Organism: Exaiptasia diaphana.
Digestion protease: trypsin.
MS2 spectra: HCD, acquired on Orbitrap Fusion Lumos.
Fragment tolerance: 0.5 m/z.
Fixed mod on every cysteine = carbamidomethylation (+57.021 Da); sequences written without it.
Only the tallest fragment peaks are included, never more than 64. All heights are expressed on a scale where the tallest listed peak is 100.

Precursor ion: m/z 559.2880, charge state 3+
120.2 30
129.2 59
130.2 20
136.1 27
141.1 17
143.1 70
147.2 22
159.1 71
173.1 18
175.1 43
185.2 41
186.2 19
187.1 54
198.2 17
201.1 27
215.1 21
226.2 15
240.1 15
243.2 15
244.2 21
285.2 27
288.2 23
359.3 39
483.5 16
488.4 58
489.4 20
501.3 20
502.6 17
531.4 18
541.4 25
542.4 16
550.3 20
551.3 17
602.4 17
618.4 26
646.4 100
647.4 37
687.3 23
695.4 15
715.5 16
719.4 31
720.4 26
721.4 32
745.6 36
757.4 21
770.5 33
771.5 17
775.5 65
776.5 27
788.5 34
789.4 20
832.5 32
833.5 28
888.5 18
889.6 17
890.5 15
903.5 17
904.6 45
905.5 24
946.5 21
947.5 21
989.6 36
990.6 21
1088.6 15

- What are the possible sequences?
  DATGDKVTIESAEAIR
ID confidence: very high

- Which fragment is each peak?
  159.1 (a(2)), 175.1 (y(1)), 187.1 (b(2)), 288.2 (b(3) or y(2)), 359.3 (y(3)), 488.4 (y(4)), 489.4 (y(4) 13C), 550.3 (b(11)-H2O++), 646.4 (y(6)), 647.4 (y(6) 13C), 687.3 (b(7)), 745.6 (y(14)++), 757.4 (y(7)-H2O), 775.5 (y(7)), 776.5 (y(7) 13C), 788.5 (b(8)), 789.4 (b(8) 13C), 888.5 (y(8)), 989.6 (y(9)), 990.6 (y(9) 13C), 1088.6 (y(10))

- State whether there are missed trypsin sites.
  No cut occurred after K6, so the count is 1.

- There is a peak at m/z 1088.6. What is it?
  The ion observed at m/z 1088.6 is y(10). It represents the last 10 residues (VTIESAEAIR), charge 1+.